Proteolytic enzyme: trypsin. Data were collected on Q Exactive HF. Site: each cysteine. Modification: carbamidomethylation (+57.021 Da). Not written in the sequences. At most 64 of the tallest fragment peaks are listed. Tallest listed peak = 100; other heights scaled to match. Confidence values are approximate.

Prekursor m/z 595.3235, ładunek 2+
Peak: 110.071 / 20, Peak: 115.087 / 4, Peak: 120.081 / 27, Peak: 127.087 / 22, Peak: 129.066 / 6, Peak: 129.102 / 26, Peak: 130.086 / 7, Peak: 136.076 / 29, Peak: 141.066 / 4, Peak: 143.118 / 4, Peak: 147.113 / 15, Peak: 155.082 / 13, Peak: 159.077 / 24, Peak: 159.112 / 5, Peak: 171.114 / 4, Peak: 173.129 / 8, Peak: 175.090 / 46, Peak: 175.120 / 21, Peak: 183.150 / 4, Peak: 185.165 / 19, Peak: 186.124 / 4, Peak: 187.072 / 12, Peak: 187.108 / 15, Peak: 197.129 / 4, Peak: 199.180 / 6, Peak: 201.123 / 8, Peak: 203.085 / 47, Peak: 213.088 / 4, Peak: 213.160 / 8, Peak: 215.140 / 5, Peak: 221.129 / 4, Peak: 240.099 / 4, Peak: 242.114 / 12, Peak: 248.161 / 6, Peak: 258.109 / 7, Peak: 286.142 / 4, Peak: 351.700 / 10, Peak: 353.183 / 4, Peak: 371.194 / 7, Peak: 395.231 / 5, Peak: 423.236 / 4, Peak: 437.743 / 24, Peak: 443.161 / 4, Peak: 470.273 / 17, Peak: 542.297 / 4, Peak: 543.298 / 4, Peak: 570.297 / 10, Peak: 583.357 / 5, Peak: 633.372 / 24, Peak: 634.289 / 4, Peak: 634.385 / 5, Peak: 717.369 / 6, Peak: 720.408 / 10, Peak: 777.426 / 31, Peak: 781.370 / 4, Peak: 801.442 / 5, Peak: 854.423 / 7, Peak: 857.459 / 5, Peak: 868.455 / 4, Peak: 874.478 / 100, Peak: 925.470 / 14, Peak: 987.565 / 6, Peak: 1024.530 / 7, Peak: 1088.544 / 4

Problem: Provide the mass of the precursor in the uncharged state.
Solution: 1188.632 Da, the result of (m/z minus 1.00728) times 2.

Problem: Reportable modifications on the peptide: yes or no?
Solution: The answer is no.

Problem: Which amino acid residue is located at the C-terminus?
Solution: R, that is, arginine.

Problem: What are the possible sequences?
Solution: AMLPGSPLFTR
Assignment confidence: very strong

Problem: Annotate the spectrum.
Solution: y1 (175.12), y3 (423.24), y5 (633.37), y6 (720.41), y7 (777.43), y8 (874.48), y8²⁺ (437.74), y9 (987.57), b2 (203.09), y6-H2O²⁺ (351.70), y8-NH3 (857.46), a2 (175.09), int(PG-CO) (127.09), int(PG) (155.08), int(PGS) (242.11), immonium F (120.08)

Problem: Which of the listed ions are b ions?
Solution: b2.

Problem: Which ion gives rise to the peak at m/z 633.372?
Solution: m/z 633.372 is assigned as y5, that is, the last 5 residues (PLFTR), charge 1+.

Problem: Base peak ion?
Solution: The identity of the m/z 874.478 peak is y8: the last 8 residues (PGSPLFTR), charge 1+.